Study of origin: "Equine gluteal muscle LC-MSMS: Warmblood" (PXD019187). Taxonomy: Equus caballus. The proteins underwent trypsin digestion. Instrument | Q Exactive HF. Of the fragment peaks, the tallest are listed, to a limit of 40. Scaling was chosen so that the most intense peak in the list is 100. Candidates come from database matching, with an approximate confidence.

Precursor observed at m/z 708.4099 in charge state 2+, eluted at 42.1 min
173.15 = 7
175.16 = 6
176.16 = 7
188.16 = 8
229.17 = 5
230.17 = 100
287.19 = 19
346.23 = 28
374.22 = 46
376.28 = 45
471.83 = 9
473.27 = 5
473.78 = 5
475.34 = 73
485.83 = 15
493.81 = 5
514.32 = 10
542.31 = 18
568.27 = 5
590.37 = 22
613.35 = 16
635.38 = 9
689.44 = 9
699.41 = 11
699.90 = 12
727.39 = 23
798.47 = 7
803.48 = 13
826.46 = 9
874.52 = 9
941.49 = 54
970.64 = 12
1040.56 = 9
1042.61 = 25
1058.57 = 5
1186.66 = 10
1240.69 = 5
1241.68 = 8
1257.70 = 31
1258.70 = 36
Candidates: {"[+229.1629]-GSPAANVDVK[+229.1629]": "99%"}
Modified residues: a TMT 6/10/11-plex tag on the N-terminus and a TMT 6/10/11-plex tag on K10
Calculated monoisotopic mass: 1414.8186 Da
Mass error: -9.4 ppm
Matched intensity: 75%
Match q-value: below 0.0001
Protein: Transthyretin (TTR, F6UL68)
Species: Equus caballus
Residues the ladder does not order: P3-A4
Fragment assignments:
m/z 376.28: y1
m/z 475.34: y2
m/z 590.37: y3
m/z 689.44: y4
m/z 803.48: y5
m/z 874.52: y6
m/z 1042.61: y8
m/z 287.19: b1
m/z 374.22: b2
m/z 542.31: b4
m/z 613.35: b5
m/z 727.39: b6
m/z 826.46: b7
m/z 941.49: b8
m/z 1040.56: b9
m/z 346.23: a2
m/z 514.32: a4
m/z 798.47: a7
m/z 699.41: parent-18^2+
m/z 699.90: parent-17^2+
m/z 568.27: int(PAANVD)
m/z 230.17: cleaved tag